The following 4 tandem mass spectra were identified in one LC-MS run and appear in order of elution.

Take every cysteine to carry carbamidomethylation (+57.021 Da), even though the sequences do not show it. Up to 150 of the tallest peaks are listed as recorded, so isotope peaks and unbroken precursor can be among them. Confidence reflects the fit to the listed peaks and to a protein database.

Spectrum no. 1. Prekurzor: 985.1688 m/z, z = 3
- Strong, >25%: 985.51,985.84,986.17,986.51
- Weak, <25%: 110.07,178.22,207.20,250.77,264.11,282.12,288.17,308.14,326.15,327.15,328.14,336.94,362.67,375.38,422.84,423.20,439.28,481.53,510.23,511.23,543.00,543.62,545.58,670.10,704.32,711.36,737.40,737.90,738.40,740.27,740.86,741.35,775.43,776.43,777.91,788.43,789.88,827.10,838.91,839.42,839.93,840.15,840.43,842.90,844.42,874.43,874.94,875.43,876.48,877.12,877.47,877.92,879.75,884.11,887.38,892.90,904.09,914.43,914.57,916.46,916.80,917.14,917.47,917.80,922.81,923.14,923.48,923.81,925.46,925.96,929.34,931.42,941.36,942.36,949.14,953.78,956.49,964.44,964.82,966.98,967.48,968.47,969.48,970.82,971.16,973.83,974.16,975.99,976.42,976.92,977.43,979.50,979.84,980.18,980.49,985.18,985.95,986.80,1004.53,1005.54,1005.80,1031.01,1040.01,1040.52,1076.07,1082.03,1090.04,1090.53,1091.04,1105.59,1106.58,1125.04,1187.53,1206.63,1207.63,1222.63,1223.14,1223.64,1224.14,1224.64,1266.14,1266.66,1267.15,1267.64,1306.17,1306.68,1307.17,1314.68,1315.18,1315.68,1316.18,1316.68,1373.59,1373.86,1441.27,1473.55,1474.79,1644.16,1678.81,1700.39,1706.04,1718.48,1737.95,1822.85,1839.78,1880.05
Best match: STHPSPPTTRTSETPVATTQTPTTLTSR 0.90
Modified residues: none | Monoisotopic mass: 2952.4789 Da | Bonds covered: 10 of 27
Marked peaks: imm H = 110.07 | b3-H2O = 308.14 | b3 = 326.15 | b3 iso1 = 327.15 | b4 = 423.20 | b5 = 510.23 | y14++ = 737.40 | b14++ = 740.86 | b14++ iso1 = 741.35 | y7 = 775.43 | y7 iso1 = 776.43 | b16++ = 838.91 | b17++ = 874.43 | b17++ iso1 = 874.94 | b17++ iso2 = 875.43 | y8 = 876.48 | y8 iso1 = 877.47 | b19-NH3++ = 966.98 | b19-NH3++ iso1 = 967.48 | precursor-NH3+++ = 979.50 | precursor-NH3+++ iso1 = 979.84 | precursor-NH3+++ iso2 = 980.18 | y9 = 1004.53 | y9 iso1 = 1005.54 | b21++ = 1090.04 | b21++ iso1 = 1090.53 | b21++ iso2 = 1091.04 | y10 = 1105.59 | y10 iso1 = 1106.58 | y11 = 1206.63 | y11 iso1 = 1207.63 | y23++ = 1222.63 | y24++ = 1266.14 | y25-NH3++ = 1306.17 | y25-NH3++ iso1 = 1306.68 | y25-NH3++ iso2 = 1307.17 | y25++ = 1314.68

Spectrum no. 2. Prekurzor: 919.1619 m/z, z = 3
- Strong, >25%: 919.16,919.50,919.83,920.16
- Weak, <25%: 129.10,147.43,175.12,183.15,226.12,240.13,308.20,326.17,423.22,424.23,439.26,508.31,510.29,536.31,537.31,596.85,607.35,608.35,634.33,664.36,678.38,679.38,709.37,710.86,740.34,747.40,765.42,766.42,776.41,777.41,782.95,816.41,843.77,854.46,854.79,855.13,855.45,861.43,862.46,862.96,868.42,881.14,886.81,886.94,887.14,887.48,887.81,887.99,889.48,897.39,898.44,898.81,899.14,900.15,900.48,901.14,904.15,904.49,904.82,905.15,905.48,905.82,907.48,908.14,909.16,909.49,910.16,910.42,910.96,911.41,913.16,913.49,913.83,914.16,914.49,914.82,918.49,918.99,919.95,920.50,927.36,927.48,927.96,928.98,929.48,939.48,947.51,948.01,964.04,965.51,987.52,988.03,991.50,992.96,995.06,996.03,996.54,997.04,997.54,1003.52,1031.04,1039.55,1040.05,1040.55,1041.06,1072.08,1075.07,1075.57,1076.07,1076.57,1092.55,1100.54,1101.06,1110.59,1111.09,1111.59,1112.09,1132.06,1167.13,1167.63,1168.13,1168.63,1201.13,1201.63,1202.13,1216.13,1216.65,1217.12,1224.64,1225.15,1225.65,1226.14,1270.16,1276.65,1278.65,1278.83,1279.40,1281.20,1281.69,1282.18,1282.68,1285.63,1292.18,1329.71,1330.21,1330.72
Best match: PPLDLAASPGLCGGGLSHRAPTLALGTR 0.90
Modified residues: only the fixed ones | Monoisotopic mass: 2754.4599 Da | Bonds covered: 11 of 27
Marked peaks: y1 = 175.12 | b3 = 308.20 | internal PLD = 326.17 | b4 = 423.22 | b4 iso1 = 424.23 | internal PLDL = 439.26 | a5 = 508.31 | internal PLDLA = 510.29 | b5 = 536.31 | b5 iso1 = 537.31 | y11++ = 596.85 | b6 = 607.35 | b6 iso1 = 608.35 | b7 = 678.38 | b7 iso1 = 679.38 | b8-H2O = 747.40 | b8 = 765.42 | b8 iso1 = 766.42 | y26+++ = 854.46 | y26+++ iso1 = 854.79 | y26+++ iso2 = 855.13 | y27+++ = 886.81 | y27+++ iso1 = 887.14 | y27+++ iso2 = 887.48 | y27+++ iso3 = 887.81 | precursor-H2O+++ = 913.16 | precursor-NH3+++ = 913.49 | precursor-NH3+++ iso1 = 913.83 | precursor-NH3+++ iso2 = 914.16 | precursor-NH3+++ iso3 = 914.49 | precursor+++ = 919.16 | precursor+++ iso1 = 919.50 | precursor+++ iso2 = 919.83 | precursor+++ iso3 = 920.16 | y19++ = 947.51 | y19++ iso1 = 948.01 | y20-NH3++ = 987.52 | y20-NH3++ iso1 = 988.03 | y20++ = 996.03 | y20++ iso1 = 996.54 | y20++ iso2 = 997.04 | y20++ iso3 = 997.54 | y21-NH3++ = 1031.04 | y21++ = 1039.55 | y21++ iso1 = 1040.05 | y21++ iso2 = 1040.55 | y21++ iso3 = 1041.06 | y22++ = 1075.07 | y22++ iso1 = 1075.57 | y22++ iso2 = 1076.07 | y22++ iso3 = 1076.57 | y23++ = 1110.59 | y23++ iso1 = 1111.09 | y23++ iso2 = 1111.59 | y23++ iso3 = 1112.09 | y24++ = 1167.13 | y24++ iso1 = 1167.63 | y24++ iso2 = 1168.13 | y24++ iso3 = 1168.63 | y25-NH3++ = 1216.13 | y25++ = 1224.64 | y25++ iso1 = 1225.15 | y25++ iso2 = 1225.65 | y26++ = 1281.20 | y26++ iso1 = 1281.69 | b27-H2O++ = 1282.18 | b27-H2O++ iso1 = 1282.68 | y27++ = 1329.71 | y27++ iso1 = 1330.21 | y27++ iso2 = 1330.72

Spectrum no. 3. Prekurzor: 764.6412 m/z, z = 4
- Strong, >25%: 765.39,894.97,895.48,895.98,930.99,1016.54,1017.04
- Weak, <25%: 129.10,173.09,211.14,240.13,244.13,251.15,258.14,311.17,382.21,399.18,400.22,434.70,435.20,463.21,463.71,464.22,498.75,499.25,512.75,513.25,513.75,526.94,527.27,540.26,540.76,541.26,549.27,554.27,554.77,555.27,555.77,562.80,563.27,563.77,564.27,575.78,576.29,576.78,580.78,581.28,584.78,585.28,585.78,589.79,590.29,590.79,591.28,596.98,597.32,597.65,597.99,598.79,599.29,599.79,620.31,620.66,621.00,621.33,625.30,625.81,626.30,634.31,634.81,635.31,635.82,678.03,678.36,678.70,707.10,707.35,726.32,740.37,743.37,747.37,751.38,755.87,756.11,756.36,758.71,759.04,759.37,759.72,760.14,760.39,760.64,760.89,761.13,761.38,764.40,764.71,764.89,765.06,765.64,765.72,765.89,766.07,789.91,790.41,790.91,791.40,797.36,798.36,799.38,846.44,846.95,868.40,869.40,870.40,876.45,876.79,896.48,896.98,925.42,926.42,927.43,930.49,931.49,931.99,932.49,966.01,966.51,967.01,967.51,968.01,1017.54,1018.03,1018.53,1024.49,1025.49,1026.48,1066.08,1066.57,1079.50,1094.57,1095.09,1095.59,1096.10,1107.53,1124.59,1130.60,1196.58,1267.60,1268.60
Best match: LHECSVAAGVTAAPLPLEDQWPSPPTRR 0.90
Modified residues: only the fixed ones | Monoisotopic mass: 3054.5345 Da | Bonds covered: 12 of 27
Marked peaks: internal TA = 173.09 | internal PL = 211.14 | internal AAP = 240.13 | internal TAA = 244.13 | b2 = 251.15 | internal SVA = 258.14 | b7++ = 399.18 | b8++ = 434.70 | b8++ iso1 = 435.20 | b9++ = 463.21 | b9++ iso1 = 463.71 | b9++ iso2 = 464.22 | b10++ = 512.75 | b10++ iso1 = 513.25 | b10++ iso2 = 513.75 | y13+++ = 526.94 | y13+++ iso1 = 527.27 | b11-H2O++ = 554.27 | b11-H2O++ iso1 = 554.77 | b11-H2O++ iso2 = 555.27 | b11-H2O++ iso3 = 555.77 | y9++ = 562.80 | b11++ = 563.27 | b11++ iso1 = 563.77 | b11++ iso2 = 564.27 | b12-H2O++ = 589.79 | b12-H2O++ iso1 = 590.29 | b12-H2O++ iso2 = 590.79 | b12-H2O++ iso3 = 591.28 | y15+++ = 596.98 | y15+++ iso1 = 597.32 | y15+++ iso2 = 597.65 | y15+++ iso3 = 597.99 | b12++ = 598.79 | b12++ iso1 = 599.29 | b12++ iso2 = 599.79 | y10++ = 620.31 | y16+++ = 620.66 | y16+++ iso1 = 621.00 | y16+++ iso2 = 621.33 | b13-H2O++ = 625.30 | b13++ = 634.31 | b13++ iso1 = 634.81 | b13++ iso2 = 635.31 | y18+++ = 678.03 | y18+++ iso1 = 678.36 | y18+++ iso2 = 678.70 | b6 = 726.32 | precursor-H2O++++ = 760.14 | precursor-NH3++++ = 760.39 | precursor-NH3++++ iso1 = 760.64 | precursor-NH3++++ iso2 = 760.89 | precursor-NH3++++ iso3 = 761.13 | y13++ = 789.91 | y13++ iso1 = 790.41 | y13++ iso2 = 790.91 | b7 = 797.36 | b8 = 868.40 | b8 iso1 = 869.40 | b8 iso2 = 870.40 | y15++ = 894.97 | y15++ iso1 = 895.48 | y15++ iso2 = 895.98 | y15++ iso3 = 896.48 | b9 = 925.42 | b9 iso1 = 926.42 | b9 iso2 = 927.43 | y16++ = 930.49 | y16++ iso1 = 930.99 | y16++ iso2 = 931.49 | y16++ iso3 = 931.99 | y17++ = 966.01 | y17++ iso1 = 966.51 | y17++ iso2 = 967.01 | y17++ iso3 = 967.51 | y18++ = 1016.54 | y18++ iso1 = 1017.04 | y18++ iso2 = 1017.54 | y18++ iso3 = 1018.03 | b10 = 1024.49 | b10 iso1 = 1025.49 | b10 iso2 = 1026.48 | y20++ = 1094.57 | b11-H2O = 1107.53 | y9 = 1124.59 | b12 = 1196.58 | b13 = 1267.60 | b13 iso1 = 1268.60

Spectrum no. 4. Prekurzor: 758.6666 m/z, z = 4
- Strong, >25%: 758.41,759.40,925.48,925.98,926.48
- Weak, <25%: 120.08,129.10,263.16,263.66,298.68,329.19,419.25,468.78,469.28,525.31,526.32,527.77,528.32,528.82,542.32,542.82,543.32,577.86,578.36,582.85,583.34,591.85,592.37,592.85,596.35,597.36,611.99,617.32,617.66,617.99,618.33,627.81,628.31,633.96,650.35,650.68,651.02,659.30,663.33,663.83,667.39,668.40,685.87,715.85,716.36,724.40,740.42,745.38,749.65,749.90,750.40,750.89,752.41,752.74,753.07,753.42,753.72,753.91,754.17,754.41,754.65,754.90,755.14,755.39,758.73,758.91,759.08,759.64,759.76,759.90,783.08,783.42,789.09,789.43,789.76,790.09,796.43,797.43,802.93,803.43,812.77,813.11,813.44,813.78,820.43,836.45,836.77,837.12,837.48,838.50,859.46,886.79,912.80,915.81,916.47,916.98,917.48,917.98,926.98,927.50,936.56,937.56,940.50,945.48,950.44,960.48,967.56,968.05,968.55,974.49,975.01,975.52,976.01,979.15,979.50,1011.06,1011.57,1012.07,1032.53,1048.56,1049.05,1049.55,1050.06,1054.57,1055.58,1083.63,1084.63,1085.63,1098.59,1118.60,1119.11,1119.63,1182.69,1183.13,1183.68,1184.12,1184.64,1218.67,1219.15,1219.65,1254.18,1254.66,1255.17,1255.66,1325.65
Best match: KTLSFFLVFVPIYLHGASSQEAAPVGPR 0.99
Modified residues: none | Monoisotopic mass: 3030.6331 Da | Bonds covered: 12 of 27
Marked peaks: imm F = 120.08 | y5++ = 263.16 | y5++ iso1 = 263.66 | y6++ = 298.68 | y3 = 329.19 | b7++ = 419.25 | b8++ = 468.78 | b8++ iso1 = 469.28 | y5 = 525.31 | y5 iso1 = 526.32 | b9++ = 542.32 | b9++ iso1 = 542.82 | b9++ iso2 = 543.32 | b10-H2O++ = 582.85 | b10-H2O++ iso1 = 583.34 | b10++ = 591.85 | y6 = 596.35 | y6 iso1 = 597.36 | y18+++ = 617.32 | y18+++ iso1 = 617.66 | y18+++ iso2 = 617.99 | y18+++ iso3 = 618.33 | y19+++ = 650.35 | y19+++ iso1 = 650.68 | y19+++ iso2 = 651.02 | y7 = 667.39 | y7 iso1 = 668.40 | b6 = 724.40 | precursor-H2O++++ = 754.17 | precursor-NH3++++ = 754.41 | b21+++ = 789.09 | b21+++ iso1 = 789.43 | b21+++ iso2 = 789.76 | b21+++ iso3 = 790.09 | y8 = 796.43 | y8 iso1 = 797.43 | b22+++ = 812.77 | b22+++ iso1 = 813.11 | b22+++ iso2 = 813.44 | b22+++ iso3 = 813.78 | b23+++ = 836.45 | b7 = 837.48 | y18-H2O++ = 916.47 | y18-H2O++ iso1 = 916.98 | y18-H2O++ iso2 = 917.48 | y18-H2O++ iso3 = 917.98 | y18++ = 925.48 | y18++ iso1 = 925.98 | y18++ iso2 = 926.48 | y18++ iso3 = 926.98 | b8 = 936.56 | b8 iso1 = 937.56 | b17++ = 967.56 | y19++ = 975.01 | y19++ iso1 = 975.52 | b18++ = 1011.06 | b18++ iso1 = 1011.57 | b18++ iso2 = 1012.07 | y20++ = 1048.56 | y20++ iso1 = 1049.05 | y20++ iso2 = 1049.55 | b9 = 1083.63 | b9 iso1 = 1084.63 | b9 iso2 = 1085.63 | b10 = 1182.69 | b21++ = 1183.13 | y23-H2O++ = 1219.15 | y23-H2O++ iso1 = 1219.65 | b23++ = 1254.18

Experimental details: Conditions of this sample: run type: standard. How were the ions fragmented? By HCD. No biological sample was used; the peptides were synthesised.